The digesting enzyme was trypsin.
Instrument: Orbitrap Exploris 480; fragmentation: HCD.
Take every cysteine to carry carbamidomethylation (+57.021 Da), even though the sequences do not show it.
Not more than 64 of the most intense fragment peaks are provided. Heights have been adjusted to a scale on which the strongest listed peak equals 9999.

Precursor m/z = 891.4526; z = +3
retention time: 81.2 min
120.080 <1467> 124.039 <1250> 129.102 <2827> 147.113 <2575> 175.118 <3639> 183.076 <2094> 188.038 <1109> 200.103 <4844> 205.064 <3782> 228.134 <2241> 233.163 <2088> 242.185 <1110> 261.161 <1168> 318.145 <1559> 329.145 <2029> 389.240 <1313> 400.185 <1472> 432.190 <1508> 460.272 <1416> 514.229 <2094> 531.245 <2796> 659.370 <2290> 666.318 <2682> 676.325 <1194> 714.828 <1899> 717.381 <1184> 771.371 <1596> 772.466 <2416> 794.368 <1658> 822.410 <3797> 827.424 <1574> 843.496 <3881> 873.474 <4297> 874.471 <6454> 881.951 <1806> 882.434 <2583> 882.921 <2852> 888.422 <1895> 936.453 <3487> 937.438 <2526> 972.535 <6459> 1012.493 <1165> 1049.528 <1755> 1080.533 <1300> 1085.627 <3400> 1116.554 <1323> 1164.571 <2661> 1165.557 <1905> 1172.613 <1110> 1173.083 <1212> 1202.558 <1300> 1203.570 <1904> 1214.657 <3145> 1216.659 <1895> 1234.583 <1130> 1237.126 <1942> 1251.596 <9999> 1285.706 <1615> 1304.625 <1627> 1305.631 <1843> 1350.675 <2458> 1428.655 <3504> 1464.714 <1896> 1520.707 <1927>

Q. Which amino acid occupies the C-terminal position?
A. Residue: lysine (K).

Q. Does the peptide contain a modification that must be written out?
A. No modifications to list.

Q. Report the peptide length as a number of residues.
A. 27 residues.

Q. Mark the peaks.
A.
147.113 → y1
389.240 → y3
460.272 → y4
659.370 → y6
772.466 → y7
843.496 → y8
972.535 → y9
1085.627 → y10
1214.657 → y11
1285.706 → y12
1080.533 → y22++
1172.613 → y24++
1237.126 → y25++
200.103 → b2
329.145 → b3
400.185 → b4
827.424 → b8
1012.493 → b10
794.368 → b17++
129.102 → y1-H2O
822.410 → y17-NH3++
183.076 → b2-NH3

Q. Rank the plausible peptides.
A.
- AQEALDKAGQGGSSSAEIEALQAALEK: 0.99

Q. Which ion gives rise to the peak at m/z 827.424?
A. The peak at m/z 827.424 belongs to b8, i.e. the first 8 residues (AQEALDKA), charge 1+.

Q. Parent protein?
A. Cell surface protein (DWZ32_08305, A0AB37ME81, Bacteroides intestinalis), residues 80 to 106; number of other genes with the same peptide: 1.

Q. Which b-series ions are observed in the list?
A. b2, b3, b4, b8, b10 and b17.